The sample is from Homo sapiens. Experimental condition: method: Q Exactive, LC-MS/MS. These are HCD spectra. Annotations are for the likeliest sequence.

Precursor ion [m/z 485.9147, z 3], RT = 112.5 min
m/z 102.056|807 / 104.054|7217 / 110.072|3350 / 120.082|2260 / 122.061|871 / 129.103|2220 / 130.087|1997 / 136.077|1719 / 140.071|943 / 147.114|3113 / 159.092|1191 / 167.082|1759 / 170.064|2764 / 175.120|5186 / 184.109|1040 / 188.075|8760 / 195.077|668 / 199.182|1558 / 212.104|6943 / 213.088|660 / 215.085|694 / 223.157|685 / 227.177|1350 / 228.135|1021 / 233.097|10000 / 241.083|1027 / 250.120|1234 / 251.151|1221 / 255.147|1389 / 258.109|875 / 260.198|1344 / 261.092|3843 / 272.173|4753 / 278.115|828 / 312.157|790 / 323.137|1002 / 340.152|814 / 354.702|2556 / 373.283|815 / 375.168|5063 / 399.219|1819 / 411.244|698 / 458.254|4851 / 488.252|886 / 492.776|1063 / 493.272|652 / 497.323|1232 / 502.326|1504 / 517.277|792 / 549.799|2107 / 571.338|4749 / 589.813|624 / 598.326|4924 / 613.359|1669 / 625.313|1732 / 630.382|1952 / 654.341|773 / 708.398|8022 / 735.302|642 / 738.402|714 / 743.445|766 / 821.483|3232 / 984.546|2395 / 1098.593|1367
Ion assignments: a2 = 233.10, y5 = 708.40, imm(M) = 104.05, int(PN) = 212.10, y1 = 175.12, int(PNY) = 375.17, y9^2+ = 598.33, y3 = 458.25, y2 = 272.17, y4 = 571.34, b2 = 261.09, imm(H) = 110.07, y6 = 821.48, y5^2+ = 354.70, y7 = 984.55, y8^2+ = 549.80, y9^3+ = 399.22, int(PNYLH) = 625.31, imm(Y) = 136.08, y2-NH3 = 255.15, y8 = 1098.59, int(NY-CO) = 250.12, int(LH) = 251.15, imm(W) = 159.09, y7^2+ = 492.78, int(PN-CO) = 184.11, int(PNYL) = 488.25, int(NY) = 278.12, imm(E) = 102.06, int(PNYLHI) = 738.40, y6^2+ = 411.24, int(LH-CO) = 223.16, y9-NH3^2+ = 589.81
Best match: MEPNYLHIWPR
Confidence: confident, 99%
Mods: none; Molecular formula: C68H98N18O16S; Calculated monoisotopic mass: 1454.7129 Da; Precursor mass error: +6.4 ppm; Bond coverage: 9 of 10; Source protein: Kynurenine 3-monooxygenase (KMO, O15229); Location: 208-218; Precursor neutral mass: 1454.722 Da; Order not shown by the fragments: M1-E2